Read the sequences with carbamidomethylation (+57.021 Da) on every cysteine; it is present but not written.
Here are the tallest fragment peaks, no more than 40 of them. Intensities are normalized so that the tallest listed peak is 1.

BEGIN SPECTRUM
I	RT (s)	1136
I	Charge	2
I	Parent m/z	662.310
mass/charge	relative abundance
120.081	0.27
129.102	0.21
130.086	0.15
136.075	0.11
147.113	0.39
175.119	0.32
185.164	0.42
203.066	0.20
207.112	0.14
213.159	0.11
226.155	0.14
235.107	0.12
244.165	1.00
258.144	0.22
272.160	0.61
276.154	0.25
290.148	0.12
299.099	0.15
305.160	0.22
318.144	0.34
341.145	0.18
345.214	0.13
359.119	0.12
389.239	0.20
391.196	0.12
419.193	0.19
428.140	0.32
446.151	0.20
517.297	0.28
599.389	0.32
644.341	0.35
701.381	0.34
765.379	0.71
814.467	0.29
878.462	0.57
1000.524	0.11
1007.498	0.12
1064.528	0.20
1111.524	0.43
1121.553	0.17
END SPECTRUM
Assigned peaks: y1 +K (147.113), y2 +E (276.154), y3 +I (389.239), y5 +GA (517.297), y7 +TM[+15.9949] (765.379), y8 +L (878.462), y9 +E (1007.498), y10 +G (1064.528), y11 +G (1121.553), b2 +SN[+0.9840] (203.066), b5 +GGE (446.151), y1-18 (129.102), y1-17 (130.086), y2-18 (258.144), y7-64 (701.381), y8-64 (814.467), y10-64 (1000.524), b4-18 (299.099), b5-18 (428.140), internal N[+0.9840]GGE (359.119), internal LTM[+15.9949]G (419.193)
ID: SN[+0.9840]GGELTM[+15.9949]GAIEK
Match confidence: 98%
Mods: deamidation on N2 and oxidation on M8; Molecular formula: C53H90N14O23S; Calculated monoisotopic mass: 1322.6024 Da; Observed mass: 1322.605 Da

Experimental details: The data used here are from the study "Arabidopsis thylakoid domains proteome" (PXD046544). Derived from Arabidopsis thaliana. Conditions of this sample: strain: Col-0; genotype: wild type; material: thylakoid stroma lamellae fraction. Digestion of the proteins employed trypsin. Fragmentation: HCD; instrument: Q Exactive.